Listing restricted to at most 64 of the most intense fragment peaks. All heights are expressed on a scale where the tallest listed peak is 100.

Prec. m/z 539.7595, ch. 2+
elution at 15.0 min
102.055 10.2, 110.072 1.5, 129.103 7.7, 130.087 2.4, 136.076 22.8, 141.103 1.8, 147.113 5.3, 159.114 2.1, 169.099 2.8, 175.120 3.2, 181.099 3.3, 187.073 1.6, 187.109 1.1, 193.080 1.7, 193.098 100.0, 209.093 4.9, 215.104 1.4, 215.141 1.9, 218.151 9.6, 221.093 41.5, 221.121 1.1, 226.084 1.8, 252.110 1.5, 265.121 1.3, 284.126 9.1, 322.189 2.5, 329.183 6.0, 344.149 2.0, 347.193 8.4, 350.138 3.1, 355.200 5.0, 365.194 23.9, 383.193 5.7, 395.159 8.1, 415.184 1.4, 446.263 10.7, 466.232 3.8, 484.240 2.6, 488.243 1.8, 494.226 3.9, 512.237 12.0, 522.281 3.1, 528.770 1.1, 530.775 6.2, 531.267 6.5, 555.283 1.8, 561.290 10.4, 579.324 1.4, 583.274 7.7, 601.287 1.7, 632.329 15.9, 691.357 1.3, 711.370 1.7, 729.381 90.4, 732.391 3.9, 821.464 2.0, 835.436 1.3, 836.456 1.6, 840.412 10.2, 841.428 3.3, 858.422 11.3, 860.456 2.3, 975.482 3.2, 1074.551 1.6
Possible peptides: {"GYEPADVEAK": "99%"}
PTMs: none | Bonds covered: 8 of 9 | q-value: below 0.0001 | Source protein: Valine--tRNA ligase (valS, A0A4P6HFE9) | Location: 9-18
Fragment annotation: 102.055 imm(E), 129.103 y1-18, 130.087 y1-17, 136.076 imm(Y), 141.103 internal PA-28, 147.113 y1, 169.099 internal PA, 187.073 internal AD, 187.109 internal DV-28, 193.098 a2, 215.104 internal DV, 218.151 y2, 221.093 b2, 284.126 internal PAD, 329.183 y3-18, 344.149 internal DVE, 347.193 y3, 350.138 b3, 365.194 y7(2+), 383.193 internal PADV, 415.184 internal ADVE, 446.263 y4, 512.237 internal PADVE, 561.290 y5, 583.274 internal PADVEA, 632.329 y6, 711.370 y7-18, 729.381 y7, 840.412 y8-18, 858.422 y8
Probable second peptide in the scan: ENSTIVDGAGDGDKIK [z=3] - 732.391 y7, 860.456 y9, 975.482 y10, 1074.551 y11

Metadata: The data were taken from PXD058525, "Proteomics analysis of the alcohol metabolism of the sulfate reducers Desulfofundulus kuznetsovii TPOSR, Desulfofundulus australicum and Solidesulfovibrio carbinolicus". Experimental condition: material: cells; genotype: wild type; treatment: electron donor: methanol; dose: 20 mM; medium: sulfate basal medium with cobalt and vitamin B12; time: mid-exponential phase. The protease here was trypsin. The measurements used Orbitrap Exploris 480 as the mass spectrometer and HCD for fragmentation.